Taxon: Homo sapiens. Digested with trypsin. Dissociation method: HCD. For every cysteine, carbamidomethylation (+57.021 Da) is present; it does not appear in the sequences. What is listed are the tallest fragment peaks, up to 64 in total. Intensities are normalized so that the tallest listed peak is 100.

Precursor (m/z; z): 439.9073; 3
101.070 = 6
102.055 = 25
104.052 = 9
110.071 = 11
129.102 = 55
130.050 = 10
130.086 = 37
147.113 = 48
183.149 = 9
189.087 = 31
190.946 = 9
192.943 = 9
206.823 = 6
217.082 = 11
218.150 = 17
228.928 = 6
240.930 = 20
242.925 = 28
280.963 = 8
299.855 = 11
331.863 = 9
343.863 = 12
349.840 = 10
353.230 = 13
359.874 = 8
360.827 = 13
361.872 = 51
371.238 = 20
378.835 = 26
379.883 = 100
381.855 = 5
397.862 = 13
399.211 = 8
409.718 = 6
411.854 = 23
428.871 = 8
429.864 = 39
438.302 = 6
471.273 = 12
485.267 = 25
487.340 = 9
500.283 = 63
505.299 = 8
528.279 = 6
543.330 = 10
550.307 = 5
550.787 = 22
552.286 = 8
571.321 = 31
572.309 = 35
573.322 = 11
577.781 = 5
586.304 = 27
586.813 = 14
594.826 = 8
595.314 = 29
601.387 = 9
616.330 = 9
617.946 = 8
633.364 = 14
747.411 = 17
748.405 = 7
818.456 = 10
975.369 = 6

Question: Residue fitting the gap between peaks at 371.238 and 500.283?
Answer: The step is 129.045; glutamate (E) has residue mass 129.043 and matches it.

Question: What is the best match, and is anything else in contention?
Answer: RLTEANQRMAK, probability 0.99

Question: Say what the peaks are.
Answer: 500.283 = b4, 129.102 = y1-H2O, 147.113 = y1, 130.086 = y1-NH3, 572.309 = y10-H2O^2+, 571.321 = b5, 586.304 = b10^2+, 102.055 = imm. E, 485.267 = b8^2+, 550.787 = b9^2+, 371.238 = b3, 218.150 = y2, 353.230 = b3-H2O, 616.330 = y5-NH3, 104.052 = imm. M, 399.211 = int NQR, 101.070 = imm. Q, 409.718 = y7^2+

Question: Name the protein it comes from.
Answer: Gem-associated protein 5 (GEMIN5, Q8TEQ6), residues 1437 to 1447.

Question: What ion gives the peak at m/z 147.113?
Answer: The peak at m/z 147.113 belongs to y1, i.e. the last residue (K), charge 1+.

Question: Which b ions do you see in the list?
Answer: b3, b4, b5, b8, b9 and b10.

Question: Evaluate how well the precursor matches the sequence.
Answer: The mass error is +1.3 ppm, as the calculated m/z is 439.9067.